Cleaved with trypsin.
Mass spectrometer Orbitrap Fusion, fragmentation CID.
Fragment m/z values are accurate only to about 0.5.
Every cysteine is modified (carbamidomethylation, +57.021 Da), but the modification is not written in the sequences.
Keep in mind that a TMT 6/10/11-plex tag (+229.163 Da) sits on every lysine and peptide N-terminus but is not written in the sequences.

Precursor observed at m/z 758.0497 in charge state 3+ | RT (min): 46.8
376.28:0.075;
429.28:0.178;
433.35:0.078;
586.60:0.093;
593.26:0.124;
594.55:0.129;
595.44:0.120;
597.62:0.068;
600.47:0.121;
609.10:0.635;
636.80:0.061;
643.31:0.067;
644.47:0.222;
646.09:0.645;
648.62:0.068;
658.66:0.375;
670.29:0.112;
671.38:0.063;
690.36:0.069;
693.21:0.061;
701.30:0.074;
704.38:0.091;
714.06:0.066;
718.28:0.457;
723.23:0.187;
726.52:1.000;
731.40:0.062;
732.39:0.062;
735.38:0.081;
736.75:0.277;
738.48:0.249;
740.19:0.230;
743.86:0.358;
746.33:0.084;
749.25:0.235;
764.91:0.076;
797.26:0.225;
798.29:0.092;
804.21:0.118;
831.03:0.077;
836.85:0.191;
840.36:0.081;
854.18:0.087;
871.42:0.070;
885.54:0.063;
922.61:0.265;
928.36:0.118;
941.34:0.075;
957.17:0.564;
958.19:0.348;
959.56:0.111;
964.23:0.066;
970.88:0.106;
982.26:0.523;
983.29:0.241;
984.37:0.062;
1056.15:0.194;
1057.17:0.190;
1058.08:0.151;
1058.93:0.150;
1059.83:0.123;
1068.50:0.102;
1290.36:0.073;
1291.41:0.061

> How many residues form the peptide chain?
17 residues in total.

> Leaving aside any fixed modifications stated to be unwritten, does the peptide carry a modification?
No, nothing to report.

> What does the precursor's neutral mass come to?
M = (m/z − 1.00728) × 3 = 2271.127 Da.

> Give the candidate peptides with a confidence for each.
  AQPSGPSQPHVCGFCGK [0.99]

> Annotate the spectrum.
376.28 y1+
593.26 y3+
609.10 b10++
646.09 y9++
658.66 b11++
670.29 b5+
671.38 b5+ isotope
723.23 y4-NH3+
738.48 b12++
740.19 y4+
749.25 b6-H2O+
797.26 y5+
798.29 y5+ isotope
840.36 b14++
854.18 b7+
922.61 y15++
957.17 y6+
958.19 y6+ isotope
964.23 b8-H2O+
982.26 b8+
983.29 b8+ isotope
1056.15 y7+
1290.36 y9+
1291.41 y9+ isotope

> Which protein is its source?
Zinc finger protein 48 (ZNF48, Q96MX3), residues 534 to 550.

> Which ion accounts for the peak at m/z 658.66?
m/z 658.66 corresponds to b11++, i.e. the first 11 residues (AQPSGPSQPHV), charge 2+.

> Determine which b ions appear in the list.
b5, b7, b8, b10, b11, b12 and b14.

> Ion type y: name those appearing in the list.
y1, y3, y4, y5, y6, y7, y9 and y15.